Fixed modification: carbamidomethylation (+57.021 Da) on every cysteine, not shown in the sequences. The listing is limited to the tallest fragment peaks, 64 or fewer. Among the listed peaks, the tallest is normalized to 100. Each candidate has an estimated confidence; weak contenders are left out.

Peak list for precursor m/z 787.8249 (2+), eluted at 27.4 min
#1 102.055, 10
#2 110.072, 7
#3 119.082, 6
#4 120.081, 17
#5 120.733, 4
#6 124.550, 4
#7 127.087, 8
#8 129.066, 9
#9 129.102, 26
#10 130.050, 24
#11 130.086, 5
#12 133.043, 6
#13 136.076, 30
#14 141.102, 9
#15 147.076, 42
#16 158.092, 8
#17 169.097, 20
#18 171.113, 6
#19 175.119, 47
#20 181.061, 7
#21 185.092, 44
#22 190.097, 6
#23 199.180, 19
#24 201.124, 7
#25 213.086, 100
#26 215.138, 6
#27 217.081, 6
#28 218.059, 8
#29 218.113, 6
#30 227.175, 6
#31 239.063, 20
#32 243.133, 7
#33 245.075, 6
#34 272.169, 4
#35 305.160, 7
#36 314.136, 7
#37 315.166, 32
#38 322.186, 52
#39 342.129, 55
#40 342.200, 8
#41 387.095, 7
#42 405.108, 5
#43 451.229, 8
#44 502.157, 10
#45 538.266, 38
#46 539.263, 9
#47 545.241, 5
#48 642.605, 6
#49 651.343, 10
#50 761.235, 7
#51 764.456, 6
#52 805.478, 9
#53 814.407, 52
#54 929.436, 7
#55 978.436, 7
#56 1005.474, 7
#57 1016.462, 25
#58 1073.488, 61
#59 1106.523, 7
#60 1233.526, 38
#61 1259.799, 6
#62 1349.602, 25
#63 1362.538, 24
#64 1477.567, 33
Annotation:
  102.055 imm E
  120.081 imm F
  133.043 imm C(cam)
  136.076 imm Y
  158.092 y1-NH3
  175.119 y1
  185.092 a2
  201.124 internal IS
  213.086 b2
  217.081 internal SE
  218.059 internal CG
  245.075 internal DE
  305.160 y2-NH3
  314.136 a3
  322.186 y2
  342.129 b3
  387.095 internal DEC-H2O
  405.108 internal DEC
  451.229 y3
  502.157 b4
  538.266 y4
  651.343 y5
  761.235 b7
  814.407 y6
  929.436 y7
  1016.462 y8
  1073.488 y9
  1233.526 y10
  1362.538 y11
  1477.567 y12
Interpretation: PDECGSDYISEFR (confidence 0.99)
Mods: only the fixed ones; Molecular formula: C66H95N17O26S; Calculated monoisotopic mass: 1573.6355 Da; Explained intensity: 66%; Protein match: Band 4.1-like protein 3 (EPB41L3, Q9Y2J2); Position in protein: 242-254; Protein's organism: Homo sapiens; Measured neutral mass: 1573.635 Da; Order not fixed by the main ion series: none

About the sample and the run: Source organism: Homo sapiens. The sample: run type: fraction series; material: post-mortem brain tissue; clinical group: dementia; fraction: ERLIC fraction 19. Peptide fragmentation: HCD.